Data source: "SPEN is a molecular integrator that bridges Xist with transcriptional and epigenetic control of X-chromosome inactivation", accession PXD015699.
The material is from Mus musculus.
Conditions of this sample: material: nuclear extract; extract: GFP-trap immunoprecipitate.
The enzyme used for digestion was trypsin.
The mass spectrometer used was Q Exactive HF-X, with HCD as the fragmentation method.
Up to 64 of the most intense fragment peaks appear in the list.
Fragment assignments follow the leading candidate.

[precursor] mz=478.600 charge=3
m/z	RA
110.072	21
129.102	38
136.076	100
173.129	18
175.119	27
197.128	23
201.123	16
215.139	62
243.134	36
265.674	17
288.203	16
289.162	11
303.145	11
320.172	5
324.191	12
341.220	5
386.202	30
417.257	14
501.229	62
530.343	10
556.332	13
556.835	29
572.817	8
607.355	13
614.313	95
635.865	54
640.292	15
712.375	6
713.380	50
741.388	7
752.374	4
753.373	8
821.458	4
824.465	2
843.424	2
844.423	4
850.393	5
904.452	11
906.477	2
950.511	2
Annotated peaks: y(1) (175.12); y(2) (289.16); y(3) (417.26); y(4) (530.34); y(4) 2+ (265.67); y(10) 2+ (607.36); y(11) 2+ (635.87); b(8) (904.45); Y immonium (136.08)
What it could be:
1. YGAIRDIDLKNR (0.99)
Modified residues: none; Share of listed intensity explained: 29%; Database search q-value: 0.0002; Protein: Serine/arginine-rich splicing factor 1 (Srsf1, Q6PDM2); Neutral mass: 1432.778 Da; Order taken from the database: A3-D8